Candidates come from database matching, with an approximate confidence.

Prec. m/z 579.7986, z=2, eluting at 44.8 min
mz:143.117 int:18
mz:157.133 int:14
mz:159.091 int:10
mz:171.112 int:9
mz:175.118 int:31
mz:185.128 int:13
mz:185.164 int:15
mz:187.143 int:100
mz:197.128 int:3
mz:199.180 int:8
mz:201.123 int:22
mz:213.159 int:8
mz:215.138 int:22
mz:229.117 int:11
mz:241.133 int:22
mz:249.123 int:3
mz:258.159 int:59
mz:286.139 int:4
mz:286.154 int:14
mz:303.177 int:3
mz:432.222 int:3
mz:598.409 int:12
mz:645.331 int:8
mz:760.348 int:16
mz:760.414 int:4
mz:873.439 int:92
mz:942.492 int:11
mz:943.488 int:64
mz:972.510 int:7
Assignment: WVLDNVEGAR
Probability: 99%
Modifications: none
Bond coverage: 7 of 9
Observed mass: 1157.583 Da
Order not shown by the fragments: N5-V6, G8-A9
Annotated peaks:
mz,ion
159.09,imm W
175.12,y1
185.16,int VL-CO
201.12,int LD-CO
213.16,int VL
229.12,int LD
258.16,a2
286.14,int VEG
286.15,b2
303.18,y3
432.22,y4
645.33,y6
760.35,y7
873.44,y8
972.51,y9

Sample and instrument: Experimental condition: organism: Homo sapiens; material: dental calculus (ancient). Enzyme: trypsin. The mass spectrometer used for acquisition was Q Exactive HF.